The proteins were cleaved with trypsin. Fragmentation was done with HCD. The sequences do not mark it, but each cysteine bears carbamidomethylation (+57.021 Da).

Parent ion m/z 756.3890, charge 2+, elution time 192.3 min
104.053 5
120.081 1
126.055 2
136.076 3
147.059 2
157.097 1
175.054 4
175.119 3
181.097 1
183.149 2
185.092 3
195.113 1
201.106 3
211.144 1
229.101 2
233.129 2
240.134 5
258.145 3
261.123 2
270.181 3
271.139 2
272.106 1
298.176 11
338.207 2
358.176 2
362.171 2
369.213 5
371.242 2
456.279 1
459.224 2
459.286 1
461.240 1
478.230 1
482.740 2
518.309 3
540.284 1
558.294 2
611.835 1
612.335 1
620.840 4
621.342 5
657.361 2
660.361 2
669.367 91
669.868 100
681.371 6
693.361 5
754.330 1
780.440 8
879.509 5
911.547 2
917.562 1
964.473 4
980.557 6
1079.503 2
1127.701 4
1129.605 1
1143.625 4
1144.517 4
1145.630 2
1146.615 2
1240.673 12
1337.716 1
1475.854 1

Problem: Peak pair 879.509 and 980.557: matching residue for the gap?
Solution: Peak-to-peak difference 101.048; matches threonine (T), residue mass 101.048.

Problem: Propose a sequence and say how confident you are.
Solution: [+43.0058]-MPPYTVVYFPVR - 99%

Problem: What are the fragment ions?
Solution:
y1	175.119
y3	371.242
y4	518.309
y5	681.371
y6	780.440
y7	879.509
y8	980.557
y9	1143.625
y10	1240.673
y10 2+	620.840
y11	1337.716
y11 2+	669.367
b1	175.054
b2	272.106
y10-H2O 2+	611.835
y11-H2O 2+	660.361
a1	147.059
internal PP	195.113
internal PY-CO	233.129
internal PY	261.123
internal PPY	358.176
internal PYT	362.171
internal PPYT	459.224
internal PYTV	461.240
internal PPYTV	558.294
internal PPYTVV	657.361
immonium M	104.053
immonium F	120.081
immonium Y	136.076
y10-H2O 2+ isotope	612.335
y10 2+ isotope	621.342
y11 2+ isotope	669.868

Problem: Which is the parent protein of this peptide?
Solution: Glutathione S-transferase P (GSTP1, P09211), residues 1 to 12.

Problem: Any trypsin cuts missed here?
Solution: Count: 0.